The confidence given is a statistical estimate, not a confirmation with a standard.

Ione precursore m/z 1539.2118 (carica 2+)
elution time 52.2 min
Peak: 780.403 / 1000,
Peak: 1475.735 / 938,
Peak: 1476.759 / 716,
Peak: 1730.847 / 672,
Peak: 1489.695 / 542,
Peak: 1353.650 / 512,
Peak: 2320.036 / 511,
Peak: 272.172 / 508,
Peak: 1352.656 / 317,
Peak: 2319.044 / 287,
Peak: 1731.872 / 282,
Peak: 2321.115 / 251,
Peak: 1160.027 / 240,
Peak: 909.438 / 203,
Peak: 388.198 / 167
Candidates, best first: {"SAAGFEPVPEC[Carbamidomethyl]SDGAIHSWAVEGPQPEPR": "very likely, 90%"}
Modifications: carbamidomethylation on C11 | Molecular formula: C134H197N37O45S | Source protein: Desmoglein-1 (DSG1, Q02413) | Species: Homo sapiens | Precursor neutral mass: 3076.409 Da
Marked peaks: 272.172 y2; 780.403 y7; 909.438 y8; 1352.656 y12; 1489.695 y13; 1730.847 y16; 2319.044 y21; 1160.027 y21^2; 1353.650 y12+i; 2320.036 y21+i

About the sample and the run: The sample was obtained from Homo sapiens. Cryo-milled skin was extracted step-wise into a cellular fraction (NaCl/CHAPS), a soluble ECM fraction (chaotrope) and an insoluble ECM fraction (CNBr digest). Each fraction was digested by FASP with trypsin and analysed by nanoLC C18 120-min gradient on an LTQ Orbitrap Velos with top-20 CID. Experimental condition: material: skin, inner arm (sun-protected). Digestion of the proteins employed trypsin. Tandem mass spectra were obtained on LTQ Orbitrap Velos.